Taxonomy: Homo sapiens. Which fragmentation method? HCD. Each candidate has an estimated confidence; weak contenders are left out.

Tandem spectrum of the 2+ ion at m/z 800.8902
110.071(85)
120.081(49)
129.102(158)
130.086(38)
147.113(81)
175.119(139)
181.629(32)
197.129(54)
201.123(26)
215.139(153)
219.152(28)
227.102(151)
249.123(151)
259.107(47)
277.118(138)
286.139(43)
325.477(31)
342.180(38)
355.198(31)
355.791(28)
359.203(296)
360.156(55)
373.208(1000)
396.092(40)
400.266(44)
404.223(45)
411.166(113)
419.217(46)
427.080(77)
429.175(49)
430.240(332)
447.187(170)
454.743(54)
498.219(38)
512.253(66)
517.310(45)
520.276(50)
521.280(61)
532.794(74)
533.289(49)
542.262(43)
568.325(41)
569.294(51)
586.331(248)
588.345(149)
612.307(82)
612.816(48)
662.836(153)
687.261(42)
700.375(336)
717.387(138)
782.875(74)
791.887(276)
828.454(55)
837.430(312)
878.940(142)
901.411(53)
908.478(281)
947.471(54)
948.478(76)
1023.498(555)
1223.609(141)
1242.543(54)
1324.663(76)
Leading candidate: EFTSIDAHNGVAPSR
Probability correct: 99%
Modified residues: none
Mass error: +1.1 ppm
Explained intensity: 56%
From protein: Serine/threonine-protein kinase VRK1 (VRK1, Q99986)
Protein positions: 226-240
Taxon: Homo sapiens
Peaks accounted for: 110.071 imm. H | 120.081 imm. F | 175.119 y1 | 201.123 internal SI | 249.123 a2 | 259.107 b2-18 | 277.118 b2 | 342.180 y3-17 | 355.198 internal VAPS | 359.203 y3 | 360.156 b3-18 | 419.217 y8(2+) | 430.240 y4 | 447.187 b4-18 | 454.743 y9(2+) | 512.253 y10(2+) | 568.325 y6-18 | 569.294 y6-17 | 586.331 y6 | 612.307 y12(2+) | 662.836 y13(2+) | 700.375 y7 | 791.887 precursor-18(2+) | 837.430 y8 | 901.411 b8 | 908.478 y9 | 1023.498 y10 | 1223.609 y12 | 1324.663 y13